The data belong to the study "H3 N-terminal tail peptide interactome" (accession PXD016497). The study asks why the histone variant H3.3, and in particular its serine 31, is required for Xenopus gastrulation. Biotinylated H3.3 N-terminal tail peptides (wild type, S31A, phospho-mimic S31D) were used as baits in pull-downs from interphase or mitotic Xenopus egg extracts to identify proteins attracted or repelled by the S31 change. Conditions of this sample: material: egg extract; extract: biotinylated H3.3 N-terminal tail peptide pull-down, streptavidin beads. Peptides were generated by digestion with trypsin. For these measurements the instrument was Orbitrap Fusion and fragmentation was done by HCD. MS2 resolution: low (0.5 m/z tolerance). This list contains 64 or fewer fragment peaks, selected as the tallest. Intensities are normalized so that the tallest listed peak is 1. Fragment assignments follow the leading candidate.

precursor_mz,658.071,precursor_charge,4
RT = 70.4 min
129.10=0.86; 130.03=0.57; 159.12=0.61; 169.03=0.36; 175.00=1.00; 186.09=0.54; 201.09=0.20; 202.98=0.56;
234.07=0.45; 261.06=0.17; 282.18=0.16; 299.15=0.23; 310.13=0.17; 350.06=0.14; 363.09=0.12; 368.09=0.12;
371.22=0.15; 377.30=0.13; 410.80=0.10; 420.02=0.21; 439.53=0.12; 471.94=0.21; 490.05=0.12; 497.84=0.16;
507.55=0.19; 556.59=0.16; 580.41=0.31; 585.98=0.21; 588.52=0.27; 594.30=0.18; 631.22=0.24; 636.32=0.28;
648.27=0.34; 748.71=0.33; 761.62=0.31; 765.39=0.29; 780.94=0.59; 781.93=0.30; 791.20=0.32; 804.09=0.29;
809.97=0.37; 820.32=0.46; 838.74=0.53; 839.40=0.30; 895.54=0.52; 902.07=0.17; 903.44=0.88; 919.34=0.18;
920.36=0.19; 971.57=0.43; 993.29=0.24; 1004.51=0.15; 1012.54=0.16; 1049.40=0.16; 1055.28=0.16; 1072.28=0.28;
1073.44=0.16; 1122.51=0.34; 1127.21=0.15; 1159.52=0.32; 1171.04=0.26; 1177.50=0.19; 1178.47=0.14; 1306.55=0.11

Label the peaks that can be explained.
129.10 (y1-H2O), 159.12 (imm W), 175.00 (a2), 202.98 (b2), 234.07 (y2), 410.80 (y6^2), 420.02 (y3), 648.27 (y15^3), 748.71 (y18^3), 780.94 (y19^3), 791.20 (b14^2), 809.97 (y20^3), 820.32 (y6), 919.34 (y7), 920.36 (b9-H2O), 971.57 (y15^2), 1049.40 (b10-NH3), 1122.51 (y18^2), 1171.04 (y19^2), 1177.50 (y9), 1178.47 (y9 M+1), 1306.55 (y10)

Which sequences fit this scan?
  MASPTTVHLQEKEEEVVDWWSK - very high

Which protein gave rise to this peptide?
Myoferlin isoform X1 (myof.L, A0A8J0T9Y7), residues 1465 to 1486 (other genes whose proteins hold it: 1).